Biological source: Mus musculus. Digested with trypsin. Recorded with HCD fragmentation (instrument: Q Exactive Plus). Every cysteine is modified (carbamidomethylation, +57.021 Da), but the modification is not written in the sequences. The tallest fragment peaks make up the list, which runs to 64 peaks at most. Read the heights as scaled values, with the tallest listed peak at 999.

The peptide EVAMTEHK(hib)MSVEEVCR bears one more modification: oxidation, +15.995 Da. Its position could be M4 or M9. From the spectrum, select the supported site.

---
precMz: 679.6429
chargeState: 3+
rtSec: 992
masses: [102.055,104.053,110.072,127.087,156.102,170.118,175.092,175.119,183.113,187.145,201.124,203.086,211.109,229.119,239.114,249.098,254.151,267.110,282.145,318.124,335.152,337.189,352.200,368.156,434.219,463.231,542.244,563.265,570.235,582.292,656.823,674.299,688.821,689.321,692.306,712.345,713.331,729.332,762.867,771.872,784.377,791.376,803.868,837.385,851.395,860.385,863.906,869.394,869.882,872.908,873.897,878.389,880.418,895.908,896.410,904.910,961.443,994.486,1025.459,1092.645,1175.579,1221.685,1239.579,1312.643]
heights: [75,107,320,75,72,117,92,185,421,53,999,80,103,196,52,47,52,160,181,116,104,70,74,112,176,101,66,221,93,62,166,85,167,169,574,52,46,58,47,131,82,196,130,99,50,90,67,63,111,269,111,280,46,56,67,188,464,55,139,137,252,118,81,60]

Agreement with y10++ at 688.821, y12++ at 803.868 and y8 at 1025.459 is found for M9 but not for M4. Modification site M9, peptide EVAMTEHK(hib)M(ox)SVEEVCR.

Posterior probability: 0.90
Assignments: 102.055 (a1), 104.053 (Imm-M), 110.072 (Imm-H), 175.092 (AM-CO internal), 175.119 (y1), 201.124 (a2), 203.086 (AM internal), 211.109 (b2-H2O), 229.119 (b2), 239.114 (EH-CO internal), 249.098 (EH-H2O internal), 267.110 (EH internal), 282.145 (b3-H2O), 318.124 (y2-NH3), 335.152 (y2), 352.200 (HK(hib) internal), 368.156 (TEH internal), 434.219 (y3), 563.265 (y4), 582.292 (TEHK(hib) internal), 656.823 (y10-CH4SO++), 674.299 (y5-H2O), 688.821 (y10++), 689.321 (y10++ isotope), 692.306 (y5), 729.332 (b12-NH3++), 771.872 (y12-CH4SO++), 791.376 (y6), 803.868 (y12++), 837.385 (y13-CH4SO++), 860.385 (y7-H2O), 869.394 (y13++), 872.908 (y14-CH4SO++), 895.908 (y14-H2O++), 896.410 (y14-H2O++ isotope), 904.910 (y14++), 961.443 (y8-CH4SO), 994.486 (b8-H2O), 1025.459 (y8), 1175.579 (y9-CH4SO), 1239.579 (y9), 1312.643 (y10-CH4SO)